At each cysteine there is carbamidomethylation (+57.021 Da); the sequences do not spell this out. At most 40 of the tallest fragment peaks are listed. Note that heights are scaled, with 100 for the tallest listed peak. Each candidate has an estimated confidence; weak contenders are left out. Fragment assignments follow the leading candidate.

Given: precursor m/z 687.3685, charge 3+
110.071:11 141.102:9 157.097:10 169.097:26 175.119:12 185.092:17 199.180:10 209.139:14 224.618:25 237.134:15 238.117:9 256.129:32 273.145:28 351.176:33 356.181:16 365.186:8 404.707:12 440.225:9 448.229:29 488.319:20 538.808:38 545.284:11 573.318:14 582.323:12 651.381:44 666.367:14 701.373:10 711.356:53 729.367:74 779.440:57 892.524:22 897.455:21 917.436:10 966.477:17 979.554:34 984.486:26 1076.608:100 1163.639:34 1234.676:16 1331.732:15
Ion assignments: 110.071 = imm. H, 141.102 = PA-CO internal, 157.097 = VG internal, 169.097 = PA internal, 175.119 = y1, 185.092 = PS internal, 209.139 = a2, 224.618 = b5^2+, 237.134 = b2, 238.117 = SPA-H2O internal, 256.129 = SPA internal, 273.145 = b6^2+, 351.176 = b4, 356.181 = b8-H2O^2+, 365.186 = b8^2+, 404.707 = b9-H2O^2+, 440.225 = b10-H2O^2+, 448.229 = b5, 488.319 = y4, 538.808 = y9^2+, 545.284 = b6, 573.318 = y10-H2O^2+, 582.323 = y10^2+, 651.381 = y5, 666.367 = y12^2+, 701.373 = y13-NH3^2+, 711.356 = b8-H2O, 729.367 = b8, 779.440 = y6, 892.524 = y7, 897.455 = b10, 966.477 = b11-H2O, 979.554 = y8, 984.486 = b11, 1076.608 = y9, 1163.639 = y10, 1234.676 = y11, 1331.732 = y12
Match: HVGGPPPSPASPSIQYSILR - 99%
PTMs: none
Monoisotopic mass: 2059.0851 Da
Matched intensity: 98%
Source protein: Reticulon-1 (RTN1, Q16799)
Location: 436-455
Precursor neutral mass: 2059.084 Da

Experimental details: Species of origin: Homo sapiens. The data were collected using HCD fragmentation.